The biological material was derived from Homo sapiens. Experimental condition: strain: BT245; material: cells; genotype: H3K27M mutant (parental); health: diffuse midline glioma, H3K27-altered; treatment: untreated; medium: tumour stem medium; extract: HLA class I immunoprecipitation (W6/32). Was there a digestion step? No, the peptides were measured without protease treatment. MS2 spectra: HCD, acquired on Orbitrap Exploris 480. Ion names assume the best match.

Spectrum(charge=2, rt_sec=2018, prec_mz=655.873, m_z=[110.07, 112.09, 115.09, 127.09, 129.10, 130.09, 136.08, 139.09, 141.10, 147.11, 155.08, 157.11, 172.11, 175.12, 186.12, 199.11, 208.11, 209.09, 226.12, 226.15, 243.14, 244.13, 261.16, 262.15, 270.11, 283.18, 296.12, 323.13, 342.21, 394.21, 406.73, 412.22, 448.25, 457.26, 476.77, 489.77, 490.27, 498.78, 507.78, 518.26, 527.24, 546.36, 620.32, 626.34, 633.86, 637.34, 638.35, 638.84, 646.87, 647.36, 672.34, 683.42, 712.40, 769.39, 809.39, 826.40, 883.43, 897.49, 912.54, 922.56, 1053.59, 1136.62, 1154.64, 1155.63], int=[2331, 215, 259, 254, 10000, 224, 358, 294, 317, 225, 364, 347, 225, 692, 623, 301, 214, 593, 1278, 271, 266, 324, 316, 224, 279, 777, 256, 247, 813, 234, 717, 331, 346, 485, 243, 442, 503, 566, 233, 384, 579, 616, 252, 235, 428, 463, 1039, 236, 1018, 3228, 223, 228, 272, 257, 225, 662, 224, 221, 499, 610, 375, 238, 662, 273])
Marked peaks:
ion	m/z
y1	175.12
y2	262.15
y8	922.56
y9	1053.59
y10	1154.64
b8	912.54
y1-H2O	157.11
b8-NH3^2	448.25
precursor-H2O^2	646.87
precursor-NH3^2	647.36
immonium H	110.07
immonium R-NH3	112.09
Match: RTMPLLSLHSR
Estimated confidence: 0.99
Modified residues: none
Calculated monoisotopic mass: 1309.7289 Da
Protein: Ornithine decarboxylase antizyme 1 (OAZ1, P54368)
Taxon: Homo sapiens
Precursor neutral mass: 1309.731 Da
Order taken from the database: P4-L8